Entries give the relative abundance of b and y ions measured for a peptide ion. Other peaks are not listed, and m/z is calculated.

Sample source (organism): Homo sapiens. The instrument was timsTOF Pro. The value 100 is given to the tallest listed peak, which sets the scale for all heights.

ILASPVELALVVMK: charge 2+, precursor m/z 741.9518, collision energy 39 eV
#1 227.175, 72 b2
#2 278.153, 70 y2
#3 298.213, 74 b3
#4 377.222, 40 y3
#5 385.245, 94 b4
#6 476.290, 84 y4
#7 482.297, 60 b5
#8 581.366, 27 b6
#9 589.374, 100 y5
#10 660.411, 38 y6
#11 710.408, 40 b7
#12 773.495, 76 y7
#13 823.492, 35 b8
#14 894.529, 35 b9
#15 902.538, 65 y8
#16 1007.614, 35 b10
#17 1098.659, 92 y10
#18 1185.691, 29 y11
#19 1256.728, 13 y12
#20 1369.812, 27 y13

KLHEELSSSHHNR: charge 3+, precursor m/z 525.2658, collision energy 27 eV
#1 289.162, 12 y2
#2 325.660, 100 y5++
#3 375.711, 76 b6++
#4 412.692, 33 y7++
#5 426.221, 68 y3
#6 469.234, 27 y8++
#7 508.288, 66 b4
#8 533.755, 70 y9++
#9 563.280, 11 y4
#10 574.788, 11 b10++
#11 598.276, 70 y10++
#12 637.330, 64 b5
#13 650.312, 14 y5
#14 666.806, 28 y11++
#15 700.339, 30 b12++
#16 723.348, 74 y12++
#17 737.344, 11 y6
#18 750.414, 39 b6
#19 824.376, 28 y7
#20 837.446, 11 b7
#21 937.460, 16 y8
#22 1066.502, 24 y9
#23 1195.545, 62 y10

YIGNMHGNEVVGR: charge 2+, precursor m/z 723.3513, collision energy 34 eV
#1 232.140, 50 y2
#2 277.155, 64 b2
#3 331.209, 12 y3
#4 334.176, 74 b3
#5 430.277, 28 y4
#6 448.219, 60 b4
#7 559.320, 11 y5
#8 579.260, 39 b5
#9 673.363, 12 y6
#10 716.318, 27 b6
#11 730.384, 100 y7
#12 773.340, 39 b7
#13 867.443, 86 y8
#14 887.383, 11 b8
#15 998.484, 11 y9
#16 1016.425, 29 b9
#17 1169.548, 13 y11

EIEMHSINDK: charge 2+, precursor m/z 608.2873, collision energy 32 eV
#1 376.183, 55 y3
#2 489.267, 65 y4
#3 713.358, 27 y6
#4 844.398, 65 y7
#5 954.435, 24 b8
#6 973.441, 100 y8